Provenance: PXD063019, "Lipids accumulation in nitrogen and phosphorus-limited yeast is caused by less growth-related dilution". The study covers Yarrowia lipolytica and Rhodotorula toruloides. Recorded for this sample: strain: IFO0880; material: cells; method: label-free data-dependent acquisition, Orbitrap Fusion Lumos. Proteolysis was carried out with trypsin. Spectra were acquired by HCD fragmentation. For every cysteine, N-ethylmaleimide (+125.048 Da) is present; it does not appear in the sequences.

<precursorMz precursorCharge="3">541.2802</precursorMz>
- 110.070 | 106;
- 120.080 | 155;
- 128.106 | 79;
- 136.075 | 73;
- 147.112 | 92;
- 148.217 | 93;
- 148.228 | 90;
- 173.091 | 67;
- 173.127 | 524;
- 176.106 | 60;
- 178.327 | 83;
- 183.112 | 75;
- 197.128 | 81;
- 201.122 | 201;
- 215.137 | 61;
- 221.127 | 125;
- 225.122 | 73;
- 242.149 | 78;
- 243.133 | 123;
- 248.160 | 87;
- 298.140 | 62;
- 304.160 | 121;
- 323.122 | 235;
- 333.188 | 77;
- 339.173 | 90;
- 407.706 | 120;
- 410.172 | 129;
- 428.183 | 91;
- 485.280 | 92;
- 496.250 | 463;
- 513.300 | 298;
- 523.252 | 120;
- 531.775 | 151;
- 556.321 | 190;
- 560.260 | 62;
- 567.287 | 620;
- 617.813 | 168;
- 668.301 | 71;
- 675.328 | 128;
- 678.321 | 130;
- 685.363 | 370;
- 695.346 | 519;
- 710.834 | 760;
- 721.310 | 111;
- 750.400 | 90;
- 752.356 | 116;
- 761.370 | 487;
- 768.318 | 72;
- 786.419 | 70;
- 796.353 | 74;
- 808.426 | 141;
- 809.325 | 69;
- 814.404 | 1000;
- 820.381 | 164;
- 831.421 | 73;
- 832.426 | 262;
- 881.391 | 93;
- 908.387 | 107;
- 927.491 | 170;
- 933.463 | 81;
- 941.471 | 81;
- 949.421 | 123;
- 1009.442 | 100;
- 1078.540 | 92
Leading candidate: RGAVTAEELQAYTGR
ID confidence: 99%
Molecular formula: C68H112N22O24 | Calculated monoisotopic mass: 1620.8220 Da | Measured neutral mass: 1620.819 Da | Residues whose order the peaks leave open: R1-T5, T13-R15
Annotation:
| m/z | ion |
|---|---|
| 136.075 | imm Y |
| 333.188 | y3 |
| 339.173 | y6-H2O^2 |
| 407.706 | b8^2 |
| 485.280 | b5 |
| 496.250 | y4 |
| 556.321 | b6 |
| 567.287 | y5 |
| 678.321 | y6-NH3 |
| 685.363 | b7 |
| 695.346 | y6 |
| 808.426 | y7 |
| 814.404 | b8 |
| 927.491 | b9 |